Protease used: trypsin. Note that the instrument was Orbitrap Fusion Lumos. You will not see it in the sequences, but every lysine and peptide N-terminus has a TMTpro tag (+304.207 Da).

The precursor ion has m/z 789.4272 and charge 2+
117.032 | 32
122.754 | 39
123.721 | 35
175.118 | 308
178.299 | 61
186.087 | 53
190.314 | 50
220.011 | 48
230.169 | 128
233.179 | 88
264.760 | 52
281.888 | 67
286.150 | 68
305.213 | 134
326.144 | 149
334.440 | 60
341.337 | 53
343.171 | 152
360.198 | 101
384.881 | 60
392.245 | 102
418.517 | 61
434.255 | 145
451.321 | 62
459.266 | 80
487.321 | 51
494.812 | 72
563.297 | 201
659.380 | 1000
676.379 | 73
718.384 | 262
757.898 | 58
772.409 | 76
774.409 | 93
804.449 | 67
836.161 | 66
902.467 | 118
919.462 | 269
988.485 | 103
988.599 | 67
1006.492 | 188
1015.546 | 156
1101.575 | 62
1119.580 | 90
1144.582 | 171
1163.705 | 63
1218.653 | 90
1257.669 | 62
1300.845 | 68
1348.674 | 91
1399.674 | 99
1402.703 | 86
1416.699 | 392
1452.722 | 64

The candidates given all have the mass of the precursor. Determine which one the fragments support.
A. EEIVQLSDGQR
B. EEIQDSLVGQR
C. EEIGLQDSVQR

B, EEIQDSLVGQR. The b and y ions that match come to 9 for A, 16 for B and 7 for C.

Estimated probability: 99%
Marked peaks: y1 175.118; int GQ 186.087; y2-NH3 286.150; tag ion 305.213; y3-NH3 343.171; y3 360.198; b1 434.255; y4 459.266; b2 563.297; y6 659.380; b3 676.379; y7 774.409; b4 804.449; y8 902.467; b5 919.462; b6-H2O 988.485; b6 1006.492; y9 1015.546; b7-H2O 1101.575; b7 1119.580; y10 1144.582; b8 1218.653; b9-H2O 1257.669